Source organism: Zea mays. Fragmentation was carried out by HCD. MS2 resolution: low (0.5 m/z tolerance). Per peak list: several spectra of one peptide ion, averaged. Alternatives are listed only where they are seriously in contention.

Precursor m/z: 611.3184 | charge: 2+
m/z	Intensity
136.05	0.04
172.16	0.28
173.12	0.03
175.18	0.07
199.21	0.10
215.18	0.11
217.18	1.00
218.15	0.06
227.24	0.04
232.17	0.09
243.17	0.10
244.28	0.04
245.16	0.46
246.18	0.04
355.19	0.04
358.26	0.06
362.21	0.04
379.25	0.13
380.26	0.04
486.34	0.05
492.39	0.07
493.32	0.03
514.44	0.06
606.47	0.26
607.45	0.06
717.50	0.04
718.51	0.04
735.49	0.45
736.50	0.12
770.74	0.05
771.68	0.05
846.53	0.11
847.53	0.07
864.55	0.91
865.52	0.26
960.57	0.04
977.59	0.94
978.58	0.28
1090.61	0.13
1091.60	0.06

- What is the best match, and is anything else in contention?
  - MLIEENLFGR (0.99)

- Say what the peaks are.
  m/z 175.18: y1
m/z 215.18: y2-17
m/z 217.18: a2
m/z 227.24: b2-18
m/z 232.17: y2
m/z 245.16: b2
m/z 358.26: b3
m/z 362.21: y3-17
m/z 379.25: y3
m/z 380.26: y3+i
m/z 492.39: y4
m/z 606.47: y5
m/z 607.45: y5+i
m/z 717.50: y6-18
m/z 735.49: y6
m/z 736.50: y6+i
m/z 846.53: y7-18
m/z 864.55: y7
m/z 865.52: y7+i
m/z 960.57: y8-17
m/z 977.59: y8
m/z 978.58: y8+i
m/z 1090.61: y9
m/z 1091.60: y9+i

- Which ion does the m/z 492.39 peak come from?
  At m/z 492.39: y4, corresponding to the last 4 residues (LFGR), charge 1+.

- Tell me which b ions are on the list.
  b2 and b3.

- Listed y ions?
  y1, y2, y3, y4, y5, y6, y7, y8 and y9.